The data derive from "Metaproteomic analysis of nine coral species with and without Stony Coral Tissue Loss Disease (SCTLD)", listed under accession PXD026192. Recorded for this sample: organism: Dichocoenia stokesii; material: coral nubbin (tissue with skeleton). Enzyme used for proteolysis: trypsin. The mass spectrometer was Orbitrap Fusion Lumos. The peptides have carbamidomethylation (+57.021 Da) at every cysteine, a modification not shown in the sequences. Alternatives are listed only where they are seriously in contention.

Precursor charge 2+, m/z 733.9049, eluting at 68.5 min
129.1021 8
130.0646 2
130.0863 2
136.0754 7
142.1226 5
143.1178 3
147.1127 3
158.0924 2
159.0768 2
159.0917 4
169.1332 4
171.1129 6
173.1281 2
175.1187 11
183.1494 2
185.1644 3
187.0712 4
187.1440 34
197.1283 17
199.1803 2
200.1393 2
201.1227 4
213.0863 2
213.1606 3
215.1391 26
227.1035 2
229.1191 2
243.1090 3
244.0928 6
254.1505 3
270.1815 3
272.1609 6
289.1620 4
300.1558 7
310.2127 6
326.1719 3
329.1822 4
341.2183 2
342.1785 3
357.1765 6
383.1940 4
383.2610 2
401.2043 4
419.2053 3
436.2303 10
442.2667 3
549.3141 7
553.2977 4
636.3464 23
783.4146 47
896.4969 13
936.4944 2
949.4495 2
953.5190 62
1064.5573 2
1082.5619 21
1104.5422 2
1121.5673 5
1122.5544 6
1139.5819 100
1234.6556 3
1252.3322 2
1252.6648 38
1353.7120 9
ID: ITIGEGLFSLFNR [almost certain]
Chemical formula: C68H107N17O19
Calculated mass: 1465.7929 Da
Error: +1.6 ppm
Intensity explained: 86%
Bond coverage: 12 of 12
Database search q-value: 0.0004
Measured neutral mass: 1465.795 Da
Order taken from the database: none
Peak annotations:
m/z 1139.5819: y_10+
m/z 953.5190: y_8+
m/z 783.4146: y_6+
m/z 1252.6648: y_11+
m/z 187.1440: a_2+
m/z 215.1391: b_2+
m/z 636.3464: y_5+
m/z 1082.5619: y_9+
m/z 197.1283: b_2-H2O+
m/z 896.4969: y_7+
m/z 175.1187: y_1+
m/z 436.2303: y_3+
m/z 1353.7120: y_12+
m/z 549.3141: y_4+
m/z 300.1558: internal IGE
m/z 171.1129: internal IG
m/z 272.1609: internal TIG
m/z 310.2127: b_3-H2O+
m/z 244.0928: internal GEG
m/z 357.1765: internal IGEG
m/z 1122.5544: y_10-NH3+
m/z 1121.5673: y_10-H2O+
m/z 289.1620: y_2+
m/z 553.2977: b_6-H2O+
m/z 201.1227: internal SL
m/z 187.0712: internal GE
m/z 401.2043: internal TIGE
m/z 254.1505: internal TIG-H2O
m/z 419.2053: y_3-NH3+
m/z 1234.6556: y_11-H2O+
m/z 143.1178: internal IG-CO
m/z 1064.5573: y_9-H2O+
m/z 936.4944: y_8-NH3+
m/z 173.1281: internal SL-CO
m/z 159.0768: internal GE-CO
m/z 158.0924: y_1-NH3+